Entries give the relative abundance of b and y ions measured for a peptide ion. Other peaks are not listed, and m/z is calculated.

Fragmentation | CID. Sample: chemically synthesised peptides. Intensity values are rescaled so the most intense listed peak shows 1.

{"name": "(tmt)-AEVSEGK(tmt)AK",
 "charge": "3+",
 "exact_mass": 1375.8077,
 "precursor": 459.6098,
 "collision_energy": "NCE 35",
 "msms": [[147.113,0.05,"y1"],[218.150,0.05,"y2"],[288.208,0.07,"y3++"],[301.207,0.04,"b1"],[316.718,1.00,"y4++"],[381.240,0.22,"y5++"],[424.756,0.18,"y6++"],[430.250,0.54,"b2"],[474.290,0.29,"y7++"],[529.318,0.33,"b3"],[538.811,0.10,"y8++"],[575.408,0.11,"y3"],[580.340,0.82,"b7++"],[615.858,0.64,"b8++"],[616.350,0.62,"b4"],[632.429,0.22,"y4"],[745.393,0.66,"b5"],[761.472,0.08,"y5"],[802.414,0.27,"b6"],[848.504,0.02,"y6"]]}

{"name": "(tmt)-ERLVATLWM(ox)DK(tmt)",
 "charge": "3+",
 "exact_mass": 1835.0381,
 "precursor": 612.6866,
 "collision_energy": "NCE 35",
 "msms": [[376.276,1.00,"y1"],[450.279,0.20,"b6++"],[491.303,0.60,"y2"],[506.821,0.60,"b7++"],[599.861,1.00,"b8++"],[638.338,0.40,"y3"],[673.379,0.20,"b9++"],[730.892,0.80,"b10++"],[824.417,0.40,"y4"],[1012.635,0.40,"b7"]]}

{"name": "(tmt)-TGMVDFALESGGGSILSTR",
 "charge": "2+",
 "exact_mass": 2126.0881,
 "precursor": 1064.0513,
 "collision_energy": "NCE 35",
 "msms": [[331.218,0.04,"b1"],[388.239,0.07,"b2"],[476.283,0.03,"y4"],[519.280,0.33,"b3"],[588.815,0.02,"y12++"],[589.367,0.04,"y5"],[618.348,0.17,"b4"],[624.333,0.03,"y13++"],[676.399,0.02,"y6"],[733.420,1.00,"y7"],[755.381,0.01,"y15++"],[790.442,0.05,"y8"],[847.463,0.14,"y9"],[870.435,0.03,"y17++"],[880.444,0.22,"b6"],[898.946,0.03,"y18++"],[934.495,0.61,"y10"],[951.481,0.47,"b7"],[1064.565,0.03,"b8"],[1176.622,0.27,"y12"],[1193.607,0.34,"b9"],[1247.659,0.23,"y13"],[1280.639,0.03,"b10"],[1337.661,0.05,"b11"],[1394.727,0.96,"y14"],[1451.704,0.09,"b13"],[1509.754,0.17,"y15"],[1538.736,0.03,"b14"],[1608.823,0.07,"y16"],[1651.820,0.03,"b15"],[1739.863,0.01,"y17"],[1764.904,0.04,"b16"],[1796.885,0.08,"y18"],[1952.984,0.04,"b18"]]}

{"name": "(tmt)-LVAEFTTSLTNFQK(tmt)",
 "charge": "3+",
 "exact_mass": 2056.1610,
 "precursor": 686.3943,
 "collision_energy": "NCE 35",
 "msms": [[326.205,0.02,"y3++"],[343.254,0.14,"b1"],[376.276,0.93,"y1"],[383.226,0.04,"y4++"],[433.750,0.12,"y5++"],[442.323,0.05,"b2"],[490.292,0.14,"y6++"],[504.334,1.00,"y2"],[513.360,0.04,"b3"],[533.808,0.04,"y7++"],[584.332,0.02,"y8++"],[634.856,0.06,"y9++"],[642.402,0.14,"b4"],[651.403,0.47,"y3"],[765.446,0.35,"y4"],[772.912,0.04,"y11++"],[789.471,0.10,"b5"],[808.430,0.01,"y12++"],[857.964,0.11,"y13++"],[866.493,0.36,"y5"],[890.518,0.09,"b6"],[979.577,0.05,"y6"],[991.566,0.10,"b7"],[1066.609,0.02,"y7"],[1078.598,0.09,"b8"],[1191.682,0.09,"b9"],[1292.730,0.05,"b10"]]}

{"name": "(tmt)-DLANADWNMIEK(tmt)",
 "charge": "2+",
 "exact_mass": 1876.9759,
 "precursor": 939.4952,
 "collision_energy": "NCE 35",
 "msms": [[345.197,0.21,"b1"],[376.276,0.34,"y1"],[458.281,0.16,"b2"],[505.318,0.21,"y2"],[525.286,0.01,"y6++"],[529.318,0.15,"b3"],[618.402,0.15,"y3"],[643.361,0.25,"b4"],[714.398,0.18,"b5"],[749.443,0.15,"y4"],[767.400,0.03,"y11++"],[829.425,1.00,"b6"],[863.486,0.25,"y5"],[1015.505,0.10,"b7"],[1049.565,0.82,"y6"],[1129.548,0.16,"b8"],[1164.592,0.20,"y7"],[1235.629,0.12,"y8"],[1260.588,0.14,"b9"],[1349.672,0.17,"y9"],[1373.672,0.13,"b10"],[1420.709,0.09,"y10"],[1502.715,0.22,"b11"],[1533.793,0.11,"y11"]]}

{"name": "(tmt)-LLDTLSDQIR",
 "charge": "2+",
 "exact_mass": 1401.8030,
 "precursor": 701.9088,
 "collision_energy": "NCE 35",
 "msms": [[288.203,0.02,"y2"],[343.254,0.21,"b1"],[416.262,0.49,"y3"],[416.730,0.09,"y7++"],[456.338,0.16,"b2"],[474.243,0.03,"y8++"],[530.785,0.03,"y9++"],[531.289,0.03,"y4"],[571.365,1.00,"b3"],[618.321,0.07,"y5"],[672.413,0.16,"b4"],[731.405,0.06,"y6"],[785.497,0.16,"b5"],[832.452,0.92,"y7"],[872.529,0.07,"b6"],[947.479,0.22,"y8"],[987.556,0.70,"b7"],[1060.563,0.28,"y9"],[1115.615,0.15,"b8"],[1228.699,0.08,"b9"]]}

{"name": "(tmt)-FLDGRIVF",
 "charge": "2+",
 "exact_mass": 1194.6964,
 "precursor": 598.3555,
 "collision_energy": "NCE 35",
 "msms": [[265.155,0.02,"y2"],[377.239,0.14,"b1"],[378.239,0.02,"y3"],[409.740,0.39,"b5++"],[466.282,0.16,"b6++"],[490.323,0.12,"b2"],[515.816,0.43,"b7++"],[534.340,0.03,"y4"],[591.361,0.86,"y5"],[605.350,1.00,"b3"],[662.371,0.03,"b4"],[706.388,0.05,"y6"],[818.472,0.01,"b5"],[819.472,0.11,"y7"]]}

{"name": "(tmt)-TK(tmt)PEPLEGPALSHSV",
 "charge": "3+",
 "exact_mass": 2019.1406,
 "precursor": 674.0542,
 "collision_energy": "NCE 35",
 "msms": [[331.218,0.01,"b1"],[342.177,0.08,"y3"],[344.742,0.11,"b2++"],[393.268,0.01,"b3++"],[429.209,0.07,"y4"],[457.789,0.38,"b4++"],[505.269,0.01,"y10++"],[506.316,0.04,"b5++"],[542.293,0.06,"y5"],[553.796,0.07,"y11++"],[562.858,0.25,"b6++"],[613.330,0.06,"y6"],[618.317,0.17,"y12++"],[627.379,0.52,"b7++"],[655.890,0.46,"b8++"],[666.843,0.10,"y13++"],[688.476,0.04,"b2"],[704.416,0.04,"b9++"],[710.383,0.03,"y7"],[739.935,0.45,"b10++"],[767.405,0.08,"y8"],[796.477,0.70,"b11++"],[839.993,1.00,"b12++"],[845.472,0.04,"y14++"],[896.447,0.04,"y9"],[908.522,0.06,"b13++"],[914.571,0.06,"b4"],[952.038,0.14,"b14++"],[1106.584,0.07,"y11"],[1124.708,0.01,"b6"],[1253.751,0.03,"b7"],[1332.679,0.01,"y13"]]}

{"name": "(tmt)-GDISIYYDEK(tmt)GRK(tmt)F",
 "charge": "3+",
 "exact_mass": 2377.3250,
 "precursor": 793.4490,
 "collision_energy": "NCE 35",
 "msms": [[287.192,0.01,"b1"],[402.219,0.29,"b2"],[515.303,0.09,"b3"],[523.344,0.08,"y2"],[547.366,0.25,"y5++"],[602.335,0.24,"b4"],[611.887,1.00,"y6++"],[669.401,0.08,"y7++"],[679.445,0.03,"y3"],[715.419,0.16,"b5"],[736.467,0.11,"y4"],[750.932,0.07,"y8++"],[821.940,0.05,"b10++"],[832.464,0.12,"y9++"],[850.451,0.07,"b11++"],[878.482,0.11,"b6"],[889.006,0.08,"y10++"],[928.501,0.12,"b12++"],[932.522,0.20,"y11++"],[989.064,0.77,"y12++"],[1041.545,0.05,"b7"],[1046.578,0.05,"y13++"],[1093.725,0.07,"y5"],[1156.572,0.67,"b8"],[1222.767,0.04,"y6"],[1285.615,0.09,"b9"],[1337.794,0.03,"y7"],[1500.858,0.01,"y8"]]}

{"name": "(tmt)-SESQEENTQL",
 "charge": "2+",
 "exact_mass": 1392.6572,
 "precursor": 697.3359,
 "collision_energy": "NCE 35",
 "msms": [[260.160,0.35,"y2"],[317.202,0.05,"b1"],[361.208,0.25,"y3"],[446.245,0.20,"b2"],[475.251,0.30,"y4"],[533.277,0.10,"b3"],[604.294,0.30,"y5"],[661.335,0.65,"b4"],[733.336,0.20,"y6"],[790.378,0.50,"b5"],[919.421,1.00,"b6"],[948.427,0.15,"y8"],[1033.464,0.80,"b7"],[1134.511,1.00,"b8"]]}

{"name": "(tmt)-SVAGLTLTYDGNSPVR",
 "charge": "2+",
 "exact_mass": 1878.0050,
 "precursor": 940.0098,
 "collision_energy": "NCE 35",
 "msms": [[317.202,0.09,"b1"],[371.240,0.02,"y3"],[416.271,0.12,"b2"],[458.272,0.02,"y4"],[487.308,0.13,"b3"],[544.329,0.19,"b4"],[611.807,0.03,"y11++"],[629.337,1.00,"y6"],[657.413,0.19,"b5"],[744.363,0.08,"y7"],[758.461,0.18,"b6"],[871.545,0.11,"b7"],[907.427,0.17,"y8"],[972.593,0.11,"b8"],[1008.474,0.18,"y9"],[1121.559,0.14,"y10"],[1135.656,0.02,"b9"],[1222.606,0.25,"y11"],[1250.683,0.56,"b10"],[1307.704,0.01,"b11"],[1335.690,0.06,"y12"],[1392.712,0.19,"y13"],[1421.747,0.04,"b12"],[1463.749,0.19,"y14"],[1508.779,0.04,"b13"],[1562.817,0.07,"y15"],[1704.901,0.03,"b15"]]}

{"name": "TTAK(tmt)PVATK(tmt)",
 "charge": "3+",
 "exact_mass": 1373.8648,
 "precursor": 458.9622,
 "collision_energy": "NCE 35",
 "msms": [[203.103,0.03,"b2"],[316.202,0.40,"b4++"],[364.729,0.04,"b5++"],[372.744,1.00,"y5++"],[376.276,0.08,"y1"],[414.263,0.26,"b6++"],[477.323,0.18,"y2"],[500.305,0.06,"b8++"],[548.361,0.28,"y3"],[551.373,0.06,"y6++"],[586.892,0.12,"y7++"],[631.398,0.48,"b4"],[647.429,0.03,"y4"],[744.482,0.30,"y5"]]}

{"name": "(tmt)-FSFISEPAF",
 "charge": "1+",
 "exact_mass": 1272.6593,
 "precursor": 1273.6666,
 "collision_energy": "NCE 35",
 "msms": [[377.239,0.04,"b1"],[464.271,0.10,"b2"],[611.339,0.28,"b3"],[724.423,0.35,"b4"],[810.403,0.01,"y7"],[811.455,0.26,"b5"],[897.435,0.01,"y8"],[940.498,1.00,"b6"],[1037.551,0.05,"b7"],[1108.588,0.13,"b8"]]}